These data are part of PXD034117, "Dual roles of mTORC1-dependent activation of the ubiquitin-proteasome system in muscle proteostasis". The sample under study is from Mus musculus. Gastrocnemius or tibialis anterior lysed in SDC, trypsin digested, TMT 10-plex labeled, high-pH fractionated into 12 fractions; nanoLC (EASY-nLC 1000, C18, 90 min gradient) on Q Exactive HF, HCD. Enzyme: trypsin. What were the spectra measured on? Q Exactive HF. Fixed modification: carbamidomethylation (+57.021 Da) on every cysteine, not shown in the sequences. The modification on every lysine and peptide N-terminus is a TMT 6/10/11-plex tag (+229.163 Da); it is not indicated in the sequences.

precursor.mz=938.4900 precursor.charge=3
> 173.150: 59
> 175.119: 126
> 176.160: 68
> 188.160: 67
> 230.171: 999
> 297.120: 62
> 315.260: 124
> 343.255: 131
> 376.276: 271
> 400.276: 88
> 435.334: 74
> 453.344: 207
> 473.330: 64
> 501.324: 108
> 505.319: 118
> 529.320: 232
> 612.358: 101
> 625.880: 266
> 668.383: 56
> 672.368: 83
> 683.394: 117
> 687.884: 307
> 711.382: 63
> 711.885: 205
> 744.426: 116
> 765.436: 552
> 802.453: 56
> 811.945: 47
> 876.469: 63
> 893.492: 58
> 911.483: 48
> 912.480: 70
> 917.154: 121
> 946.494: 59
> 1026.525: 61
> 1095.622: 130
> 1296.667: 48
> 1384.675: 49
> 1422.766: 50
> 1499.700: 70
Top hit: LGEM(ox)WNNTAADDKQPYEK
Chance of being right: 99%
PTMs: oxidation on M4
Elemental formula: C115[13C]12H196N27[15N]3O39S
Monoisotopic mass: 2812.4310 Da
Intensity explained: 66%
Source protein: High mobility group protein B1 (Hmgb1, P63158)
Species: Mus musculus
Order not shown by the fragments: M4-T8, A9-D11
Matched peaks: {"tag ion": 230.171, "y4": 765.436, "y1": 376.276, "y6++": 625.880, "b3": 529.320, "b1": 343.255, "a1": 315.260, "p-CH4SO+++": 917.154, "y2": 505.319, "y7++": 683.394, "a3": 501.324, "b4-CH4SO": 612.358, "b2": 400.276, "b12-CH4SO": 1499.700, "b6-CH4SO": 912.480, "y5-NH3": 876.469, "b7-CH4SO": 1026.525, "y5": 893.492, "y3": 668.383, "b11-CH4SO": 1384.675, "y10++": 811.945}